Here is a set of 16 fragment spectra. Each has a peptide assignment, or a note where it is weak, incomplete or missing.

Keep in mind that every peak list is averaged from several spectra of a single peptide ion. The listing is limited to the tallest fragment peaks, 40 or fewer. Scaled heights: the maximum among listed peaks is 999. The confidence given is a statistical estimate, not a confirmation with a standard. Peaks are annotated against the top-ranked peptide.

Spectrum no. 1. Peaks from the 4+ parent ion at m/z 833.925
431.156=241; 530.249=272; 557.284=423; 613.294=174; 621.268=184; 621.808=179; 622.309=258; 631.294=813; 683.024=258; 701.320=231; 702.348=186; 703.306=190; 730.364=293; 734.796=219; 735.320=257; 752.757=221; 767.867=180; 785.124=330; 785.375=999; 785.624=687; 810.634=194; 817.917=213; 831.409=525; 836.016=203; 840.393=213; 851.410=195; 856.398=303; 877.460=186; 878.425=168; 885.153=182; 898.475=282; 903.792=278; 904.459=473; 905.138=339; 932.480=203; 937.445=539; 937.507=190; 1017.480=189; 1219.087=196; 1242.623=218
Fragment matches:
- y4, 530.249
- b5, 557.284
- y5-18, 613.294
- y11^2, 621.808
- y11^2+i, 622.309
- y5, 631.294
- y6, 730.364
- y15-17^2, 785.375
- y7, 831.409
- b8, 840.393
- y11, 1242.623
Best hit: LVNETPEGGPGGNILGQLAAAMPQSVTVTPEER
Probability: 60%

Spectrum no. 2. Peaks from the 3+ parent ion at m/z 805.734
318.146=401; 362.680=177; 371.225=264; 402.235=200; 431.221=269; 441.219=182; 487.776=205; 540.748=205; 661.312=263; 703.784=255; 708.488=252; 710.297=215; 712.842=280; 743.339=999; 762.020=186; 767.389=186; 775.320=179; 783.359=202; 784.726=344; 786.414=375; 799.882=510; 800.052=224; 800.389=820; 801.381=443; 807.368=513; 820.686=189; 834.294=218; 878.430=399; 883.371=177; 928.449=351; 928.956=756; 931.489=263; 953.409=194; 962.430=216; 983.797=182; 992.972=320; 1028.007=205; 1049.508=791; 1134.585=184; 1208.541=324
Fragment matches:
- b3, 318.146
- int TGVL, 371.225
- y4, 402.235
- b4, 431.221
- b6, 661.312
- y14^2, 743.339
- y7, 767.389
- y15^2, 799.882
- precursor-17^3, 800.052
- y15^2+i, 800.389
- y18^2, 928.449
- y18^2+i, 928.956
- y19^2, 992.972
- y20^2, 1049.508
Best hit: M[+15.9949]GLLETGVLPDNGATYDHIPGTK
Probability: 90%

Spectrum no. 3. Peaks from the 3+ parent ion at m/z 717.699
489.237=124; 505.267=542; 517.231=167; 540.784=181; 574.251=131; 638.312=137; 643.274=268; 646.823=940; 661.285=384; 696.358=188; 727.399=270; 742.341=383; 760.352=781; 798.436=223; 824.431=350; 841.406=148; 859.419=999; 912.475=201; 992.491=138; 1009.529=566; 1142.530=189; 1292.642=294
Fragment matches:
- a6, 489.237
- y10^2, 505.267
- b6, 517.231
- y11^2, 540.784
- b7, 574.251
- y13-17^2, 638.312
- b8-18, 643.274
- y13^2, 646.823
- b8, 661.285
- y14^2, 696.358
- y7, 727.399
- b9-18, 742.341
- b9, 760.352
- y8, 798.436
- b10-18, 841.406
- b10, 859.419
- y9, 912.475
- y10, 1009.529
- b13, 1142.530
- y13, 1292.642
Best hit: PAGAGYGSVVPDAPNAGAHTLTK
Probability: 90%

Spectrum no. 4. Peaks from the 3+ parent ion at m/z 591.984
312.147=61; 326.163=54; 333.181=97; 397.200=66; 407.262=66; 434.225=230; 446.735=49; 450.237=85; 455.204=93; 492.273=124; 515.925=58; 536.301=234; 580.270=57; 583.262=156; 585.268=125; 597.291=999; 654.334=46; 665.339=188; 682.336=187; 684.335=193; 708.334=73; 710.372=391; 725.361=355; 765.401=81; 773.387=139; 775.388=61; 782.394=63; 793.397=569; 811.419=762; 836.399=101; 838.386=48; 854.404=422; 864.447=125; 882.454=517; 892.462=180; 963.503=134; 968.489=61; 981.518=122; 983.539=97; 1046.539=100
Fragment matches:
- int PVE, 326.163
- y3, 333.181
- b4, 407.262
- y4, 434.225
- int PVEE, 455.204
- b5, 536.301
- y5-17, 580.270
- int PVEEQ, 583.262
- y5, 597.291
- b6, 665.339
- int PVEEQV, 682.336
- y12^2, 684.335
- y6, 710.372
- y13-17^2, 725.361
- a7, 765.401
- y14-18^2, 773.387
- b7-18, 775.388
- y14^2, 782.394
- b7, 793.397
- y7, 811.419
- y8-18, 864.447
- y8, 882.454
- b8, 892.462
- b9, 963.503
- y9, 981.518
- b10-18, 1046.539
Best hit: PLPVEEQVATIYTGTR
Probability: 99%

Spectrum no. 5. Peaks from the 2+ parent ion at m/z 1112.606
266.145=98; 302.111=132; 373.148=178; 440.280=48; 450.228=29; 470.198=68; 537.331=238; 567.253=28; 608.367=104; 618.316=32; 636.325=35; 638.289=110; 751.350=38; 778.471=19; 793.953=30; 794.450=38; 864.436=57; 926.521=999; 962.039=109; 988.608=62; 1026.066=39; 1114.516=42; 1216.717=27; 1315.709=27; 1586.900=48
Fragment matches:
- int APP, 266.145
- b2, 302.111
- b3, 373.148
- y4, 440.280
- int PPAPS, 450.228
- b4, 470.198
- y5, 537.331
- b5, 567.253
- y6, 608.367
- b6, 638.289
- y8, 778.471
- y16^2, 793.953
- y16^2+i, 794.450
- y19^2, 926.521
- y20^2, 962.039
- y10, 988.608
- y21^2, 1026.066
- y12, 1216.717
- y16, 1586.900
Best hit: [+42.0106]-MQAPPAPSSVDLPLAVAPPPVK
Probability: 99%

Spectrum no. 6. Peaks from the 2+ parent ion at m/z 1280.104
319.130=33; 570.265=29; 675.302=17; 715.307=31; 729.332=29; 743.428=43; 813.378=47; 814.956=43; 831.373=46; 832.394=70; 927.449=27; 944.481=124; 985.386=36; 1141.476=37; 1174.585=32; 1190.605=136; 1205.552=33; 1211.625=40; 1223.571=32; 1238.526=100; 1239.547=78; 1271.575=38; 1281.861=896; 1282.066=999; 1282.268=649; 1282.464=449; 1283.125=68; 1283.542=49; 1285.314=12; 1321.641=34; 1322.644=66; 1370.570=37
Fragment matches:
- b3, 319.130
- y4, 570.265
- b7, 675.302
- b8-17, 715.307
- b9-18, 813.378
- b9, 831.373
- b10-17, 927.449
- b10, 944.481
- y8, 985.386
- y10, 1141.476
- b12, 1190.605
- y11, 1238.526
- y11+i, 1239.547
- precursor-17^2, 1271.575
- b13, 1321.641
Best hit: NFGIGADGVIFVMPGVNDADYTMR
Probability: 90%

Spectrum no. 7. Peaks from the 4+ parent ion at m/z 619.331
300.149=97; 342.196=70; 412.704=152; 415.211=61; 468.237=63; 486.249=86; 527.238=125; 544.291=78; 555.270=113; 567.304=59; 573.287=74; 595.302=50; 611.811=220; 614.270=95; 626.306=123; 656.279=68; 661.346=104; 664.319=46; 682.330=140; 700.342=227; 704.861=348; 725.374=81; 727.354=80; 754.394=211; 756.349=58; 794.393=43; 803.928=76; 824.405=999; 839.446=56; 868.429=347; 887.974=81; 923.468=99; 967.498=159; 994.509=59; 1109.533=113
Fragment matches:
- int IDA, 300.149
- b3, 342.196
- y7^2, 412.704
- int SVID, 415.211
- y4, 527.238
- y10^2, 555.270
- b6-18, 595.302
- y11^2, 611.811
- y5, 614.270
- y12^2, 661.346
- b7-18, 682.330
- b7, 700.342
- y13^2, 704.861
- y6, 727.354
- y14^2, 754.394
- y15^2, 803.928
- y7, 824.405
- y16^2, 839.446
- b9, 868.429
- y17^2, 887.974
- y8, 923.468
- b10, 967.498
- y9, 994.509
- y10, 1109.533
Best hit: LVEPSSSPAVVSVIDAVPLSHHPH
Probability: 99%

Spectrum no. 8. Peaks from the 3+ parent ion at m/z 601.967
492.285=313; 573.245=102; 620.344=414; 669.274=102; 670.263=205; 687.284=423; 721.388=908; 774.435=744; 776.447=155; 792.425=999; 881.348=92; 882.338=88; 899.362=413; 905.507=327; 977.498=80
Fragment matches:
- y4, 492.285
- b5, 573.245
- y5, 620.344
- b6-18, 669.274
- b6-17, 670.263
- b6, 687.284
- y6, 721.388
- y7, 792.425
- b8-18, 881.348
- b8-17, 882.338
- b8, 899.362
- y8, 905.507
Best hit: LNTDENPDIATQFGIR
Probability: 90%

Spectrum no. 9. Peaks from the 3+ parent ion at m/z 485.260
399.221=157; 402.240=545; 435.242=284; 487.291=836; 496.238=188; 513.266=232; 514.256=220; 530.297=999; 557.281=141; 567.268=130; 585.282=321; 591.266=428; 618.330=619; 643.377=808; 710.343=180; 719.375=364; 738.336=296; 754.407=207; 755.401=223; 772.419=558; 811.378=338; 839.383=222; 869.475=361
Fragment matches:
- b4, 399.221
- y3, 402.240
- y7^2, 435.242
- b5-18, 496.238
- y4-17, 513.266
- b5, 514.256
- y4, 530.297
- a6, 557.281
- b6-18, 567.268
- b6, 585.282
- y5, 643.377
- y6-18, 754.407
- y6-17, 755.401
- y6, 772.419
- b8, 811.378
- y7, 869.475
Best hit: LGVEDAPELQLNR
Probability: 99%

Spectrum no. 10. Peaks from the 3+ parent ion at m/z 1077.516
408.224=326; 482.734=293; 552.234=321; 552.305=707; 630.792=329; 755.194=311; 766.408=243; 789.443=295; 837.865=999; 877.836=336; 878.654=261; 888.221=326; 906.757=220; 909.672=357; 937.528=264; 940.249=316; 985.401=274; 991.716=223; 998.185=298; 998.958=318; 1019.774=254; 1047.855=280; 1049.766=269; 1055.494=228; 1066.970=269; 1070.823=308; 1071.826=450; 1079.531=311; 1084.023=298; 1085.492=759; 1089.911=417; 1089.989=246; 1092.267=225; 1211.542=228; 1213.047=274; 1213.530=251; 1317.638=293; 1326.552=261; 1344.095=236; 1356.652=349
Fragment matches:
- b5, 552.305
- y14^2, 837.865
- precursor-17^3, 1071.826
- y18^2, 1089.989
- y20^2, 1211.542
Best hit: LTSLHGSIENLIYDPEQNDEHIGHLDDR
Probability: 60%

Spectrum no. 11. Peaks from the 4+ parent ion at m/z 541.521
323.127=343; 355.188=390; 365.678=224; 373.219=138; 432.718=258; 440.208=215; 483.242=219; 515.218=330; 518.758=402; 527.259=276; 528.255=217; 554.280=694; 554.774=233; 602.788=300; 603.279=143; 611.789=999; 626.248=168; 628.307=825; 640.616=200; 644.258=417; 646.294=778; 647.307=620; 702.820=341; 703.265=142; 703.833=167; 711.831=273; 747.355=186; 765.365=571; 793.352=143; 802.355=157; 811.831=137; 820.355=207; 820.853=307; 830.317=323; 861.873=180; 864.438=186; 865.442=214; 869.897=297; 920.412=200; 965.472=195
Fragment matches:
- int PTVG, 355.188
- y7^2, 432.718
- y8^2, 483.242
- int PTVGC[+57.0215], 515.218
- y9^2, 518.758
- y4, 527.259
- y10^2, 554.280
- y10^2+i, 554.774
- y11-18^2, 602.788
- y11-17^2, 603.279
- y11^2, 611.789
- y5, 628.307
- int PTVGC[+57.0215]E, 644.258
- y18^3, 646.294
- y12^2, 647.307
- y13-18^2, 702.820
- y13^2, 711.831
- y6-18, 747.355
- y6, 765.365
- y15-17^2, 811.831
- y15^2, 820.355
- y15^2+i, 820.853
- y7, 864.438
- y16^2, 869.897
- y17^2, 920.412
- y8, 965.472
Best hit: LLPTVGC[+57.0215]EADAATVHTSHQR
Probability: 99%

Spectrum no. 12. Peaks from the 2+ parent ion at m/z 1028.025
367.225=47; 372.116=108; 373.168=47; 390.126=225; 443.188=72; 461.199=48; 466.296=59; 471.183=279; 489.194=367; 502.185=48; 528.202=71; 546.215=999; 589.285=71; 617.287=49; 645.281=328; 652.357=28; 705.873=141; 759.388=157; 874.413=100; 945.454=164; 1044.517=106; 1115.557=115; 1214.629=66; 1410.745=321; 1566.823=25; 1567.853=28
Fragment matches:
- int PVVA, 367.225
- b3-18, 372.116
- int DTVG, 373.168
- b3, 390.126
- a4, 461.199
- int PVVAV, 466.296
- b4-18, 471.183
- b4, 489.194
- b5-18, 528.202
- b5, 546.215
- y5, 589.285
- a6, 617.287
- b6, 645.281
- y14^2, 705.873
- y7, 759.388
- y8, 874.413
- y9, 945.454
- y10, 1044.517
- y11, 1115.557
- y12, 1214.629
- y14, 1410.745
- y16, 1566.823
Best hit: [+42.0106]-MDTVGVPVVAVAN[+0.9840]GIGEVER
Probability: 99%

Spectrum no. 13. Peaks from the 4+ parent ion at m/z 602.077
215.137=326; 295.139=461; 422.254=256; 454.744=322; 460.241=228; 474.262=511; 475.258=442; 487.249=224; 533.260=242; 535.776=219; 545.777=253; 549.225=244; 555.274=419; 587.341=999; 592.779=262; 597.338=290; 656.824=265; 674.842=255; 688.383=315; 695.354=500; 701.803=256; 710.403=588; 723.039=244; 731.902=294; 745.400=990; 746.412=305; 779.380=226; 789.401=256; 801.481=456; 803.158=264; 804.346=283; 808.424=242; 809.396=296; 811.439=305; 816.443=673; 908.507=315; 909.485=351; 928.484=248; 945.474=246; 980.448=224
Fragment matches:
- y4, 474.262
- int PFIE, 487.249
- y5, 587.341
- y6, 688.383
- y7, 745.400
- y7+i, 746.412
- y8, 816.443
- y9-17, 928.484
- y9, 945.474
Best hit: LSSGLIFHTFPFIEAGTLGEIR
Probability: 90%

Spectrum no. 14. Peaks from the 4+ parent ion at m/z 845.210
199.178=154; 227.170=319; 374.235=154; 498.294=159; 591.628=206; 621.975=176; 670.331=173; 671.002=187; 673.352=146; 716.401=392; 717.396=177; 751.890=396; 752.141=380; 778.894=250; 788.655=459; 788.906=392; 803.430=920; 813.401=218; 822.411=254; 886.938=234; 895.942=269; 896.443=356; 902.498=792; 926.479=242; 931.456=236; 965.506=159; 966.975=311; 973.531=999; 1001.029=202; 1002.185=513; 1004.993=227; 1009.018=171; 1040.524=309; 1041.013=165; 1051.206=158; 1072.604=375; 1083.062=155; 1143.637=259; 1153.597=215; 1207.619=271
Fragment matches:
- a2, 199.178
- b2, 227.170
- b3, 374.235
- y4, 498.294
- y6, 716.401
- y6+i, 717.396
- y29^4, 751.890
- y29^4+i, 752.141
- y30^4, 788.655
- y30^4+i, 788.906
- y7, 803.430
- y8, 902.498
- b18^2, 965.506
- y9, 973.531
- y29^3, 1002.185
- b19^2, 1009.018
- y30^3, 1051.206
- y10, 1072.604
- y11, 1143.637
- b22^2, 1153.597
Best hit: LLFPVALC[+57.0215]HGIGHITSNVSFAAVAVSFAHTIK
Probability: 90%

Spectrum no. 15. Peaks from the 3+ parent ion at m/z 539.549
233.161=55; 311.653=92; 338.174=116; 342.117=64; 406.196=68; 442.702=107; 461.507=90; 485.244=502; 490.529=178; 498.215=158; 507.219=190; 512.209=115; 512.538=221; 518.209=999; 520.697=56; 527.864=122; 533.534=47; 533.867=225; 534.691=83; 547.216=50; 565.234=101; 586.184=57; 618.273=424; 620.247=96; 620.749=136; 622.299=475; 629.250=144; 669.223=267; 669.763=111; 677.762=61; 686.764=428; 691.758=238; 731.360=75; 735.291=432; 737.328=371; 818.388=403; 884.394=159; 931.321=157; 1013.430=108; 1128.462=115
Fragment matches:
- y4^2, 311.653
- y2, 338.174
- y6^2, 442.702
- y3, 485.244
- y11^3, 490.529
- y7-18^2, 498.215
- y7^2, 507.219
- precursor-64^3, 518.209
- precursor-18^3, 533.534
- precursor-17^3, 533.867
- int FDHF, 547.216
- int PDEDE, 586.184
- y9-18^2, 620.247
- y9-18^2+i, 620.749
- y4, 622.299
- y9^2, 629.250
- b6-64, 669.223
- y10-18^2, 677.762
- y10^2, 686.764
- y11^2, 735.291
- y5, 737.328
- y6, 884.394
- b8-64, 931.321
- y7, 1013.430
- y8, 1128.462
Best hit: M[+15.9949]PDEDEFDHFYR
Probability: 99%

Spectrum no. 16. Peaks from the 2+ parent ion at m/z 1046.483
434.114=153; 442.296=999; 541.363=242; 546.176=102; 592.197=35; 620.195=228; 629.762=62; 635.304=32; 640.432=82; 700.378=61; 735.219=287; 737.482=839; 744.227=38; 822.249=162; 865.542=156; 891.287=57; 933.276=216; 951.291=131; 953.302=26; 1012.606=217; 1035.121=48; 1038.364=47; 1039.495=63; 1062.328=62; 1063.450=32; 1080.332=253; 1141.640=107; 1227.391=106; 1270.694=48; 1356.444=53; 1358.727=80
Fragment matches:
- b3, 434.114
- y4, 442.296
- y5, 541.363
- int EDWD, 546.176
- a4, 592.197
- b4, 620.195
- y6, 640.432
- b5, 735.219
- y7, 737.482
- b6, 822.249
- y8, 865.542
- b7-18, 933.276
- b7, 951.291
- y9, 1012.606
- b8-18, 1062.328
- b8, 1080.332
- y10, 1141.640
- b9, 1227.391
- y11, 1270.694
Best hit: [+42.0106]-M[+15.9949]EDWDSEEFQPVVPVVK
Probability: 98%

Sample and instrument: The sample comes from Zea mays. Fragmentation method: CID.